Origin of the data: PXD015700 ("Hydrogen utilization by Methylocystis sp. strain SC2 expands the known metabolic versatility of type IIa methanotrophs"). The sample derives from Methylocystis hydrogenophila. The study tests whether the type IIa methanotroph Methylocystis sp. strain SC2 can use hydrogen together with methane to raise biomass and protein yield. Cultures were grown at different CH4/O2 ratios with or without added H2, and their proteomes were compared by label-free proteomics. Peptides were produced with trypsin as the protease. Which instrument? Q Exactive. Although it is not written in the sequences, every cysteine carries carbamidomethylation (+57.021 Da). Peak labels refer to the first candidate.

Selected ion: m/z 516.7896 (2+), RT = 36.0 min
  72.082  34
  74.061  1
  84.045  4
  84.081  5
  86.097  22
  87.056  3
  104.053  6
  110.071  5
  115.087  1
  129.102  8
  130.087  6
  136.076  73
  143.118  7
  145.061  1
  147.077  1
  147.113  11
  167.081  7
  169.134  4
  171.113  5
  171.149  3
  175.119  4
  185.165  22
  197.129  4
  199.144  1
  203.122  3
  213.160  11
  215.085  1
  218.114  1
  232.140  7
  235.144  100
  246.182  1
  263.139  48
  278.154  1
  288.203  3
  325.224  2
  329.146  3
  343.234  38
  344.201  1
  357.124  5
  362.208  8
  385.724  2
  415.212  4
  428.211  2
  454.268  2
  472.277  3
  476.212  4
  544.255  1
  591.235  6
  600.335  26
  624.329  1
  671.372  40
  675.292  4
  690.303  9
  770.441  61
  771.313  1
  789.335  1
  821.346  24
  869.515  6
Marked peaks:
- y1 +K, 147.113
- y2 +V, 246.182
- y3 +P, 343.234
- y4 +E, 472.277
- y6 +GA, 600.335
- y7 +A, 671.372
- y8 +V, 770.441
- y8++, 385.724
- y9 +V, 869.515
- b2 +YV, 263.139
- b3 +V, 362.208
- y1-H2O, 129.102
- y1-NH3, 130.087
- y3-H2O, 325.224
- y4-H2O, 454.268
- b3-H2O, 344.201
- a2, 235.144
- internal VA-CO, 143.118
- internal PV-CO, 169.134
- internal VA, 171.113
- internal VV-CO, 171.149
- internal PV, 197.129
- internal VV, 199.144
- internal AGAE, 329.146
- immonium V, 72.082
- immonium E-H2O, 84.045
- immonium K-NH3, 84.081
- immonium Y, 136.076
Possible peptides:
1. YVVAGAEPVK | 99%
Precursor error: -0.5 ppm
Share of listed intensity explained: 76%
Cleavages seen: 8 of 9
Neutral mass: 1031.565 Da